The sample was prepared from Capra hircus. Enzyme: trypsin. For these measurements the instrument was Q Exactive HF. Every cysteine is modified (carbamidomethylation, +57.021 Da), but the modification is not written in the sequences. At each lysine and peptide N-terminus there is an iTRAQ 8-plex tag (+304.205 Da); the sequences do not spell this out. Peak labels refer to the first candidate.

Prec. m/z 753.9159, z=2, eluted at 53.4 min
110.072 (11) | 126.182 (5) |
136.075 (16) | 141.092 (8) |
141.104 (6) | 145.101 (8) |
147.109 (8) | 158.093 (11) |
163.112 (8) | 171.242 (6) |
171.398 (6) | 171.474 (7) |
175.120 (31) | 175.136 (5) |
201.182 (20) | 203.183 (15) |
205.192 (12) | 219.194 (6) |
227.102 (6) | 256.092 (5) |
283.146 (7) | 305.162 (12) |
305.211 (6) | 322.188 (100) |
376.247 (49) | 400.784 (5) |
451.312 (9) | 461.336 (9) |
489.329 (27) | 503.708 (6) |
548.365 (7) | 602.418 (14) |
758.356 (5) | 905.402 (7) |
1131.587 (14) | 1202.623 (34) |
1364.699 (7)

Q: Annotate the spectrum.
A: 175.120 = y(1), 322.188 = y(2), 758.356 = y(6), 905.402 = y(7), 1131.587 = y(9), 376.247 = b(1), 489.329 = b(2), 602.418 = b(3), 158.093 = y(1)-NH3, 305.162 = y(2)-NH3, 461.336 = a(2), 136.075 = Imm-Y, 305.211 = intact tag

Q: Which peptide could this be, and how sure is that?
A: ALLFYGTDFR (99%)

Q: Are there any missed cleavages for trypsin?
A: Missed cleavages: none.

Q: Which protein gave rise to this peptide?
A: Fucosyltransferase (A0A8C2QXW2), residues 119 to 128 (not unique: other genes encoding it, 1).